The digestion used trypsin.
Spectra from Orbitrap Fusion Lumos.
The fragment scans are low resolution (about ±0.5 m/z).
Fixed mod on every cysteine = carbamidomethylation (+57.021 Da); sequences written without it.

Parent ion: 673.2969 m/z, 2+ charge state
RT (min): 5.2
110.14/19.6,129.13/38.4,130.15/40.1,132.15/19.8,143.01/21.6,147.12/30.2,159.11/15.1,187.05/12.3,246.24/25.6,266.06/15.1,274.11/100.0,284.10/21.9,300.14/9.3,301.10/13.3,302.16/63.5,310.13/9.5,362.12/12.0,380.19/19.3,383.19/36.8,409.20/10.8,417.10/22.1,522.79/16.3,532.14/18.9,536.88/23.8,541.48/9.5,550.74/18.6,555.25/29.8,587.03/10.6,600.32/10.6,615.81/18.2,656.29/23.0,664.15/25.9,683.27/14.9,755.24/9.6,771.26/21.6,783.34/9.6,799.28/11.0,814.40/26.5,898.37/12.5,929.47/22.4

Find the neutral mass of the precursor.
1344.579 Da, i.e. (m/z − 1.00728) × 2.

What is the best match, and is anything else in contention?
DWDDMKGDHVK
Estimated confidence: 0.99

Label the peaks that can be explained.
110.14 is imm. H, 129.13 is y1-18, 147.12 is y1, 159.11 is imm. W, 246.24 is y2, 274.11 is a2, 284.10 is b2-18, 302.16 is b2, 383.19 is y3, 417.10 is b3, 522.79 is y9^2+, 532.14 is b4, 550.74 is b9^2+, 555.25 is y5, 600.32 is b10^2+, 615.81 is y10^2+, 664.15 is precursor-18^2+, 683.27 is y6, 814.40 is y7, 929.47 is y8